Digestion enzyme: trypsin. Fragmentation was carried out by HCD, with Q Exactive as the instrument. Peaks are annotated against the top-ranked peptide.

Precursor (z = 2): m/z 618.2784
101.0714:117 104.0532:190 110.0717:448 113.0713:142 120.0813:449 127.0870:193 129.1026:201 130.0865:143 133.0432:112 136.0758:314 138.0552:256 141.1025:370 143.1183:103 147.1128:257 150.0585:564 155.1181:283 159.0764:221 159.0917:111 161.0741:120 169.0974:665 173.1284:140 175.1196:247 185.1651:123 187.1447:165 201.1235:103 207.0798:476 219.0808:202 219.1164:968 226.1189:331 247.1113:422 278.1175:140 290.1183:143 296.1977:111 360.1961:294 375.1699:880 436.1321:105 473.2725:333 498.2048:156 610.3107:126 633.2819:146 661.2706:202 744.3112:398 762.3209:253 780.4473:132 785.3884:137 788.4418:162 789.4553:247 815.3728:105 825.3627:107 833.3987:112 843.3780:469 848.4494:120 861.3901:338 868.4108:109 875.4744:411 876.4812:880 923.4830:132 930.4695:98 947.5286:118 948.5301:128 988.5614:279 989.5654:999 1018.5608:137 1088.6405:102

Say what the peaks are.
imm(M) (104.0532) | imm(H) (110.0717) | imm(Y) (136.0758) | y1 (150.0585) | imm(W) (159.0917) | y2 (207.0798) | internal PAG (226.1189) | y3 (278.1175) | y4 (375.1699) | b4 (498.2048) | a5 (633.2819) | b5 (661.2706) | b6-H2O (744.3112) | b6 (762.3209) | a7 (833.3987) | b7-H2O (843.3780) | b7 (861.3901)

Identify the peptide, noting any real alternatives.
SWSHYTVPAGM
Confidence: 99%
Close rivals: none close